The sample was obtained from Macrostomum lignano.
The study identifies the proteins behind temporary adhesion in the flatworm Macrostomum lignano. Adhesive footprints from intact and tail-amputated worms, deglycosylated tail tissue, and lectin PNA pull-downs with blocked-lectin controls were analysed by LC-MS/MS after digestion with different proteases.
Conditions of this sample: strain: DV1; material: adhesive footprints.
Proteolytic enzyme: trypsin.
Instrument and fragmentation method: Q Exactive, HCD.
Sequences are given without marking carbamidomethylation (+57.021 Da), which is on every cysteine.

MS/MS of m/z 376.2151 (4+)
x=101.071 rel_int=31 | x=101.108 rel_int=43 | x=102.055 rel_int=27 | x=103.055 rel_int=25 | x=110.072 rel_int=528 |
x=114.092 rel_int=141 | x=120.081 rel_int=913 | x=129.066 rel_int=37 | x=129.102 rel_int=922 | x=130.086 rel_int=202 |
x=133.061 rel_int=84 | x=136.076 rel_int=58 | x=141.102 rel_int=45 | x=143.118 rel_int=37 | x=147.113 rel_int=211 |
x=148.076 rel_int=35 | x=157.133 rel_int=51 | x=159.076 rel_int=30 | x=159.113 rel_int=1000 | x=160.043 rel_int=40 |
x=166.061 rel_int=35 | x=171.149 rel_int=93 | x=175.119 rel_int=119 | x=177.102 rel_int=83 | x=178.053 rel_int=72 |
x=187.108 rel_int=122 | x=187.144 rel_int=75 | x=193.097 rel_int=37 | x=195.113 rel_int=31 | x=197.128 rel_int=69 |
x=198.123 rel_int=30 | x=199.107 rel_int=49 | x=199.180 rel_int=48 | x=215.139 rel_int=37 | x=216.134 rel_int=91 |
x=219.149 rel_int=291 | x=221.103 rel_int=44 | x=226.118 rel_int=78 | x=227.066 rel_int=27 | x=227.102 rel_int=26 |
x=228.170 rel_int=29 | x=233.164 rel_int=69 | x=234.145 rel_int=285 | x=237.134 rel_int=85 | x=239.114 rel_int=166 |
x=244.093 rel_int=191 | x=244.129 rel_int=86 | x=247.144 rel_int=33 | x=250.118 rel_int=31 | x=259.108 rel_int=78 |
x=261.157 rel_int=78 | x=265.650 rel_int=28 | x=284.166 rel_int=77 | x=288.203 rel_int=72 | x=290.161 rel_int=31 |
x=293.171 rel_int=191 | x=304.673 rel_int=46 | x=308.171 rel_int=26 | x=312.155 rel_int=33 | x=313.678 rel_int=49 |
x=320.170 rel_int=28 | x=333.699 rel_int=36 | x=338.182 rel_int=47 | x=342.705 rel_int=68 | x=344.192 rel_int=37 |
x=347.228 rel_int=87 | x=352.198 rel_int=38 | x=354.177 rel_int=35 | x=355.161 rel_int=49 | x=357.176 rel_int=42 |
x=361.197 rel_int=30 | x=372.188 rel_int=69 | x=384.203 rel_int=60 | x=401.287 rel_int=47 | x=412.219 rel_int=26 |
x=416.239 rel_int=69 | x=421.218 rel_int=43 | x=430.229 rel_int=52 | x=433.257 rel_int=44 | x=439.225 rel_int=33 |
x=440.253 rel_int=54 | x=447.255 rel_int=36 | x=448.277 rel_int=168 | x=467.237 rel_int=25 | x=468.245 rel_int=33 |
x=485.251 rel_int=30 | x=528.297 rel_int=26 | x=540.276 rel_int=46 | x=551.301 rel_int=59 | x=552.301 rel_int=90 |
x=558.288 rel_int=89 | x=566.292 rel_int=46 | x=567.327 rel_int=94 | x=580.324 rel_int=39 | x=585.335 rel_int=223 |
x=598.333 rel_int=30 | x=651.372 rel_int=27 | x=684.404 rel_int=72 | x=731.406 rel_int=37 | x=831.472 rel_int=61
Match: SVKDQIFVHTISK, secure
Modifications: none | Monoisotopic mass: 1500.8300 Da | Explained intensity: 73% | Observed mass: 1500.831 Da | Order taken from the database: S1-V2, K3-D4
Annotated peaks: 101.071: imm. Q, 101.108: imm. K, 110.072: imm. H, 120.081: imm. F, 129.102: y1-H2O, 130.086: y1-NH3, 147.113: y1, 159.113: a2, 187.108: b2, 187.144: TI-CO internal, 197.128: TI-H2O internal, 215.139: TI internal, 216.134: y2-H2O, 219.149: FV-CO internal, 221.103: HT-H2O internal, 228.170: VK internal, 234.145: y2, 237.134: VH internal, 239.114: HT internal, 244.093: DQ internal, 244.129: KD internal, 247.144: FV internal, 284.166: y5-H2O++, 293.171: y5++, 320.170: VHT-H2O internal, 333.699: y6-H2O++, 338.182: VHT internal, 342.705: y6++, 347.228: y3, 352.198: b9+++, 357.176: DQI internal, 372.188: KDQ internal, 384.203: FVH internal, 412.219: b4-H2O, 416.239: y7++, 430.229: b4, 448.277: y4, 485.251: FVHT internal, 528.297: y9-NH3++, 540.276: b5-H2O, 558.288: b5, 567.327: y5-H2O, 585.335: y5, 684.404: y6, 831.472: y7